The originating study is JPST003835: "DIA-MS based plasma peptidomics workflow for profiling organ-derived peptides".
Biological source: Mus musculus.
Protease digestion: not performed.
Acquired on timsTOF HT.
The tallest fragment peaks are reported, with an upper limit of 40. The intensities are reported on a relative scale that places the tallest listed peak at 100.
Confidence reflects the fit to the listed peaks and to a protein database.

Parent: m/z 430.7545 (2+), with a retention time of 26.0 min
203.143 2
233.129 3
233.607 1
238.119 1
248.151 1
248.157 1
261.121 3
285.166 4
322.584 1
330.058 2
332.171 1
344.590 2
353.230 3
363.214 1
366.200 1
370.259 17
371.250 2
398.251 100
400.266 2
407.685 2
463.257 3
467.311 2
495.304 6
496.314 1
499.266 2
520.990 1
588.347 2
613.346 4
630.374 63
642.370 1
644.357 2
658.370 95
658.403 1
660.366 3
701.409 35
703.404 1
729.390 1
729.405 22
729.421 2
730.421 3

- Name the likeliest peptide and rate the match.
  1. RGAIPYAL: near certain

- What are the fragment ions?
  {"y2+ +AL": 203.143, "y3+ +Y": 366.200, "y4+ +P": 463.257, "b3+ +RGA": 285.166, "b4+ +I": 398.251, "b5+ +P": 495.304, "b5++": 248.157, "b6+ +Y": 658.370, "b7+ +A": 729.405, "a4+": 370.259, "a5+": 467.311, "a6+": 630.374, "a7+": 701.409}

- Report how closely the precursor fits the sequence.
  That is an error of +3.3 ppm, since the calculated m/z is 430.7531.